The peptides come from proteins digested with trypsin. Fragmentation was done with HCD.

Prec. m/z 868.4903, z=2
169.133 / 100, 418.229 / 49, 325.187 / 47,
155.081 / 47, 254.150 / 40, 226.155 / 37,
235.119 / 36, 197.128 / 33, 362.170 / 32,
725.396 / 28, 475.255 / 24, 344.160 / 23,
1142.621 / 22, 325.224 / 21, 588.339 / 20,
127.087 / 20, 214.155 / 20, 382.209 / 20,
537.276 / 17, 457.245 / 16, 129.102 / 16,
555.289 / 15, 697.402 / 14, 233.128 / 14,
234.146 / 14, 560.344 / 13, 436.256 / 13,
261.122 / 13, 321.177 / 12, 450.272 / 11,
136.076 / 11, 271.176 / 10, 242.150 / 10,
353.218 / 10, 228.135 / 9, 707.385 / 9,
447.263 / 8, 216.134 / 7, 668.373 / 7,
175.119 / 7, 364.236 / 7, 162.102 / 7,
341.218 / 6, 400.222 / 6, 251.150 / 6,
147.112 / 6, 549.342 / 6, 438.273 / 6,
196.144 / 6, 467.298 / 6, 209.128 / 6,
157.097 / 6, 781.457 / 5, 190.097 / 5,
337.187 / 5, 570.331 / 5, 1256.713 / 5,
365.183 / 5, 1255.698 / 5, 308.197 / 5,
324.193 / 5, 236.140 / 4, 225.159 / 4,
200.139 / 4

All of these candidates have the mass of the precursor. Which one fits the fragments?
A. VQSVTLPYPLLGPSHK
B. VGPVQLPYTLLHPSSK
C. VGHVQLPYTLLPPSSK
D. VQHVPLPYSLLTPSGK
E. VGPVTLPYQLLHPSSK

B, which is VGPVQLPYTLLHPSSK.

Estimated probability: 0.99
Matched peaks: [(147.112, "y1"), (234.146, "y2"), (321.177, "y3"), (418.229, "y4"), (555.289, "y5"), (668.373, "y6"), (781.457, "y7"), (1142.621, "y10"), (1255.698, "y11"), (157.097, "b2"), (254.150, "b3"), (353.218, "b4"), (216.134, "y2-H2O"), (400.222, "y4-H2O"), (537.276, "y5-H2O"), (236.140, "b3-H2O"), (129.102, "a2"), (226.155, "a3"), (325.224, "a4"), (325.187, "int(PVQ)"), (341.218, "int(VQL)"), (344.160, "int(PYT-H2O)"), (362.170, "int(PYT)"), (364.236, "int(LLH)"), (382.209, "int(GPVQ)"), (438.273, "int(PVQL)"), (475.255, "int(LPYT)"), (588.339, "int(PYTLL)"), (725.396, "int(PYTLLH)"), (136.076, "Y immonium")]